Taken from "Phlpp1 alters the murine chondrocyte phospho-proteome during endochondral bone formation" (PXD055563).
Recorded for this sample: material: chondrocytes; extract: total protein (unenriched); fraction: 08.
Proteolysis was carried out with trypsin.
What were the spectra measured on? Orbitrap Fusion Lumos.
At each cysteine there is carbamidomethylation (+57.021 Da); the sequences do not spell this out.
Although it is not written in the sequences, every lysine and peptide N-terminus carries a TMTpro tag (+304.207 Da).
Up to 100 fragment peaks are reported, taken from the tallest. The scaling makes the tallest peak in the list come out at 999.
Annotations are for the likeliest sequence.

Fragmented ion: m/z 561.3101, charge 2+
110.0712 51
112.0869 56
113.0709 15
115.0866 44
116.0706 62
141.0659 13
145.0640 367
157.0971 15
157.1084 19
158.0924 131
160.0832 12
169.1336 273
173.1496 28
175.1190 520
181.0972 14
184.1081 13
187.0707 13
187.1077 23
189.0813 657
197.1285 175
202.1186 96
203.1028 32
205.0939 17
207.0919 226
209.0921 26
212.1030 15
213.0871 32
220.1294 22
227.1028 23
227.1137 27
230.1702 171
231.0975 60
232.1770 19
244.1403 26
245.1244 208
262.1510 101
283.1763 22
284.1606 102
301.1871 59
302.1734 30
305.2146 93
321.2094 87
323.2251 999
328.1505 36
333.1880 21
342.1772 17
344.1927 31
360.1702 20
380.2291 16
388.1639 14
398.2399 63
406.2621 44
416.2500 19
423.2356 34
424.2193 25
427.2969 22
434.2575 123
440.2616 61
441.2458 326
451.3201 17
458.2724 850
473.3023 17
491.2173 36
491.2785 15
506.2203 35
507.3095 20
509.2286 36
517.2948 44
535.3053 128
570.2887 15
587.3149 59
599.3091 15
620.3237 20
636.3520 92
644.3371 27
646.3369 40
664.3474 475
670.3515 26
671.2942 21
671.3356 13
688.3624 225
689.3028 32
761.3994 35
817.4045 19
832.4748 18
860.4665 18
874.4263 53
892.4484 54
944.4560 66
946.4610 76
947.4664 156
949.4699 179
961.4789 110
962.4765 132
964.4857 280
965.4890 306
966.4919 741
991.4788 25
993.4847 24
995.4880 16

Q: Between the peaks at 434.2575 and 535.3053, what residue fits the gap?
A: Spacing 101.0478 -> threonine (T), residue mass 101.0477.

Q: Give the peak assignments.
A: 175.12 y1, 262.15 y2, 458.27 y4, 587.31 y5, 688.36 y6, 434.26 b1, 535.31 b2, 664.35 b3, 761.40 b4, 860.47 b5, 157.11 y1-H2O, 158.09 y1-NH3, 244.14 y2-H2O, 245.12 y2-NH3, 344.19 y3-NH3, 440.26 y4-H2O, 441.25 y4-NH3, 570.29 y5-NH3, 670.35 y6-H2O, 671.34 y6-NH3, 517.29 b2-H2O, 646.34 b3-H2O, 406.26 a1, 507.31 a2, 636.35 a3, 832.47 a5, 284.16 internal PVS, 328.15 internal TEP, 112.09 immonium R-NH3, 305.21 tag ion

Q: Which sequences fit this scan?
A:
* ETEPVSR | very high

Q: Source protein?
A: Xaa-Pro aminopeptidase 1 (Xpnpep1, Q6P1B1), residues 615 to 621.

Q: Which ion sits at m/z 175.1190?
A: At m/z 175.1190 the ion is y1, which denotes the last residue (R), charge 1+.

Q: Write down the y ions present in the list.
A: y1, y2, y4, y5 and y6.